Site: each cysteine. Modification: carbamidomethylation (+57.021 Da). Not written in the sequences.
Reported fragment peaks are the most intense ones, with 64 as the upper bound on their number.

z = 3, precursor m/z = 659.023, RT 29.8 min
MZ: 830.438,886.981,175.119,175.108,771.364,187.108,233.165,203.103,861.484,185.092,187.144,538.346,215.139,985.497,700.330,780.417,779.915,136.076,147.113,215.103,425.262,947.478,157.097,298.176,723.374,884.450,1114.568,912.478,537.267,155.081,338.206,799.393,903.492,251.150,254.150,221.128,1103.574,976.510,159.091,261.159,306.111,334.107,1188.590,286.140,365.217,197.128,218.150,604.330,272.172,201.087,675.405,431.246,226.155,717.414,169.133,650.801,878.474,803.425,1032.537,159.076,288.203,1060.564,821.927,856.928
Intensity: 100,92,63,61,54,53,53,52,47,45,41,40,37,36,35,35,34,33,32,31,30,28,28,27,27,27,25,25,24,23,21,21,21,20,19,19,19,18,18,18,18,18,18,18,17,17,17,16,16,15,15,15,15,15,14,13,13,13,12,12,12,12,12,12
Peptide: TTLTITRPDDWHLHLR
Assignment confidence: 99%
Theoretical neutral mass: 1974.0435 Da; Matched intensity: 54%; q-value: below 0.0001; Source protein: Dihydroorotase (pyrC, B6ER91); Protein positions: 2-17; Residues whose order the peaks leave open: T6-R7, P8-D9
Fragment ions: y1 (175.119), y2 (288.203), y3 (425.262), y4 (538.346), y5 (675.405), y5(2+) (338.206), y6 (861.484), y6(2+) (431.246), y7 (976.510), y9 (1188.590), y11(2+) (723.374), y12(2+) (779.915), y13(2+) (830.438), y14(2+) (886.981), b2 (203.103), b10 (1114.568), y8-H2O(2+) (537.267), y13-NH3(2+) (821.927), y14-NH3(2+) (878.474), b2-H2O (185.092), b3-H2O (298.176), a2 (175.108), internal-TL-CO (187.144), internal-TL-H2O (197.128), internal-TL (215.139), internal-HL (251.150), imm W (159.091), y12(2+) isotope (780.417)
Probably co-isolated: DVAEWLAEEKK/2 at m/z 659.34, with y1 (147.113), b2 (215.103), b3 (286.140), y5 (604.330), y6 (717.414), y7 (903.492), y8 (1032.537), y9 (1103.574)

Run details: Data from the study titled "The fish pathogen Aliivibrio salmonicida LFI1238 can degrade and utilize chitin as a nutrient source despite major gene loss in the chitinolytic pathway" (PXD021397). Organism: Aliivibrio salmonicida LFI1238. Sample details: strain: LFI1238; medium: minimal medium with 1% beta-chitin as sole carbon source; time: mid-exponential phase. enzyme=trypsin. These are HCD spectra acquired on Q Exactive.